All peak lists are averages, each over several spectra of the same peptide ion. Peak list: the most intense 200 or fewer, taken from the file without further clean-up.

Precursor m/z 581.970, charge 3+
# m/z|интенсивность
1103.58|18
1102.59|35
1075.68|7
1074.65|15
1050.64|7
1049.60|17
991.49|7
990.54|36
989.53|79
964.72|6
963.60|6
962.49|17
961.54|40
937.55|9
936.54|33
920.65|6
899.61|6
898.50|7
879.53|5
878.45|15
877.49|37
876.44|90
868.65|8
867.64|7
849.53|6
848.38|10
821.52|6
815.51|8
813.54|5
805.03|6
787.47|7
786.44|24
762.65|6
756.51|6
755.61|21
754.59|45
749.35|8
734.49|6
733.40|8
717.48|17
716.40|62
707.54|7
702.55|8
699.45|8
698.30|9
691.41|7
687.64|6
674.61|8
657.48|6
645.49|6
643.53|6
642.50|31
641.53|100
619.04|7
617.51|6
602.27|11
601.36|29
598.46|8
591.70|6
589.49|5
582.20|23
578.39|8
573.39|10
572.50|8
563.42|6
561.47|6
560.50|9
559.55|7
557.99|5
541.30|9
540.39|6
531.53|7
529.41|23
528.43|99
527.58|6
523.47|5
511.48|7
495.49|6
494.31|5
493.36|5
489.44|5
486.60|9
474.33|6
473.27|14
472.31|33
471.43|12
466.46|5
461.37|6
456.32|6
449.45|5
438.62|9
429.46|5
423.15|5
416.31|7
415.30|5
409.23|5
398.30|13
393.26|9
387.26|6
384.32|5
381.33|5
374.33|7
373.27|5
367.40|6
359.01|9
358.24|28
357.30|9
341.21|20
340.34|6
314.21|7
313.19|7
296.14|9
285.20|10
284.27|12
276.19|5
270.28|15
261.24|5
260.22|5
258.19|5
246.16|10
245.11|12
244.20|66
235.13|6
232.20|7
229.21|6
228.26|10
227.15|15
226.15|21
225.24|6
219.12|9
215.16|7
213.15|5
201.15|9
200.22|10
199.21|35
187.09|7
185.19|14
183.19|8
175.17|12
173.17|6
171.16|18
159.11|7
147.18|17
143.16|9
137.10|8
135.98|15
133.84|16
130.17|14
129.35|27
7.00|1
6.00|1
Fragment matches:
y1 +K 147.18
y2 +P 244.20
y5 +GLN(deam) 529.41
y6 +L 642.50
y8 +LL 868.65
y10^2+ +DC(cam) 572.50
b2 +RI 270.28
b3 +S 357.30
b5 +DE 601.36
b6 +D 716.40
b7 +C(cam) 876.44
b7^2+ 438.62
b8 +L 989.53
b9 +L 1102.59
y3-H2O 341.21
b6-H2O 698.30
a5 573.39
y4 or b4 472.31
b5 13C 602.27
y6 13C 643.53
b6 13C 717.48
b7 13C 877.49
b8 13C 990.54
b9 13C 1103.58
ID: RISDEDC(cam)LLLGLN(deam)PK
Assignment confidence: confident, 99%
Mods: carbamidomethylation on C7 and deamidation on N13 | Chemical formula: C74H126N20O26S | Residues whose order the peaks leave open: R1-I2, D4-E5, G11-N13

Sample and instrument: organism=Zea mays. Precursor fragmentation: HCD. Low-resolution MS/MS; allow 0.5 m/z on fragment masses.